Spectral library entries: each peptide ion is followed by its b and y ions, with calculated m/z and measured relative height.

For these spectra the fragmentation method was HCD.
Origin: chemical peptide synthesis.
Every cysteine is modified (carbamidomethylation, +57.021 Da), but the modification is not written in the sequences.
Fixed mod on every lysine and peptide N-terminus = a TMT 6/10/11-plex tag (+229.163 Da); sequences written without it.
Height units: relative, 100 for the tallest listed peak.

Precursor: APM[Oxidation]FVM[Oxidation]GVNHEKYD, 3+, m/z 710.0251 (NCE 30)
[301.207, 100] b1
[460.737, 96] y5^2
[517.759, 69] y6^2
[545.295, 38] b3
[567.293, 13] y7^2
[595.804, 33] y8^2
[654.366, 92] y3
[669.321, 25] y9^2
[673.333, 25] b10^2
[692.364, 62] b4
[718.856, 8] y10^2
[737.855, 25] b11^2
[783.409, 92] y4
[791.432, 38] b5
[914.434, 25] y13^2
[920.468, 54] y5
[938.468, 10] b6
[995.489, 13] b7
[1034.510, 58] y6
[1094.558, 8] b8
[1133.579, 4] y7
[1190.600, 21] y8
[1208.600, 10] b9

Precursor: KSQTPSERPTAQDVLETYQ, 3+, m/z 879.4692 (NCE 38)
[147.076, 46] y1
[294.218, 1] b1^2
[310.140, 25] y2
[337.734, 2] b2^2
[401.763, 7] b3^2
[411.187, 2] y3
[452.287, 10] b4^2
[587.428, 9] b1
[608.851, 3] b7^2
[674.460, 2] b2
[686.901, 7] b8^2
[802.519, 4] b3
[821.470, 2] b11^2
[885.499, 5] b12^2
[903.566, 4] b4
[943.013, 100] b13^2
[992.547, 30] b14^2
[1049.089, 19] b15^2
[1113.610, 24] b16^2
[1164.134, 7] b17^2
[1216.694, 3] b7

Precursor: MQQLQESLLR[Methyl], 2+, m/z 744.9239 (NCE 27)
[189.135, 100] y1
[302.219, 6] y2
[361.211, 58] b1
[415.303, 3] y3
[489.269, 28] b2
[502.335, 47] y4
[617.328, 25] b3
[631.377, 9] y5
[730.412, 25] b4
[759.436, 12] y6
[858.471, 8] b5
[872.520, 8] y7
[987.513, 18] b6
[1000.579, 7] y8
[1074.545, 7] b7
[1187.629, 11] b8
[1300.713, 18] b9

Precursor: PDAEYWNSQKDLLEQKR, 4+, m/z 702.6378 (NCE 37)
[175.119, 40] y1
[266.692, 2] y2^2
[330.721, 35] y3^2
[395.243, 2] y4^2
[442.250, 53] b2
[451.785, 5] y5^2
[508.327, 100] y6^2
[513.287, 12] b3
[539.335, 2] y9^3
[565.840, 5] y7^2
[568.345, 7] y10^3
[606.360, 5] y11^3
[642.330, 44] b4
[660.435, 5] y3
[668.386, 5] y12^3
[722.741, 7] y13^3
[744.469, 5] y8^2
[789.434, 16] y15^3
[805.393, 30] b5
[852.014, 7] y10^2
[878.477, 14] b16^3
[896.949, 23] b11^2
[902.562, 5] y5
[909.036, 12] y11^2
[991.472, 5] b6
[1002.076, 7] y12^2
[1015.646, 5] y6
[1074.554, 2] b14^2
[1083.607, 5] y13^2

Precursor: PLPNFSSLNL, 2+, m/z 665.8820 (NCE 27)
[132.102, 8] y1
[246.145, 90] y2
[359.229, 9] y3
[440.307, 67] b2
[651.403, 67] b4
[798.471, 59] b5
[885.503, 64] b6
[891.457, 10] y8
[972.535, 95] b7
[1085.619, 100] b8
[1199.662, 12] b9

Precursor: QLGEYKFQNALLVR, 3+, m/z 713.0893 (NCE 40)
[120.081, 12] Imm-F
[175.119, 100] y1
[274.187, 13] y2
[358.229, 77] b1
[387.271, 10] y3
[471.313, 20] b2
[500.355, 6] y4
[528.334, 10] b3
[571.393, 9] y5
[589.353, 29] b6^2
[657.377, 21] b4
[659.414, 4] y9^2
[662.887, 12] b7^2
[685.436, 9] y6
[726.916, 12] b8^2
[740.945, 8] y10^2
[783.938, 29] b9^2
[805.467, 13] y11^2
[813.494, 8] y7
[819.456, 27] b10^2
[820.440, 12] b5
[833.978, 8] y12^2
[875.998, 11] b11^2
[890.520, 11] y13^2
[932.540, 3] b12^2
[960.562, 12] y8
[982.074, 6] b13^2

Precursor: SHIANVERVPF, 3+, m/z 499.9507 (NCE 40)
[166.086, 3] y1
[227.634, 12] b2^2
[263.139, 16] y2
[284.176, 5] b3^2
[317.202, 23] b1
[319.695, 5] b4^2
[362.207, 1] y3
[376.716, 5] b5^2
[454.261, 100] b2
[518.309, 6] y4
[567.345, 4] b3
[568.822, 4] b8^2
[638.382, 2] b4
[647.351, 7] y5
[746.420, 5] y6
[752.425, 2] b5
[860.462, 11] y7
[931.500, 8] y8

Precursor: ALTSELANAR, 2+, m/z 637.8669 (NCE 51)
[175.119, 100] y1
[246.156, 13] y2
[301.207, 73] b1
[337.185, 2] y6^2
[360.199, 4] y3
[414.291, 32] b2
[431.225, 10] y8^2
[515.339, 32] b3
[602.371, 33] b4
[731.414, 51] b5
[760.395, 3] y7
[844.498, 6] b6
[861.442, 2] y8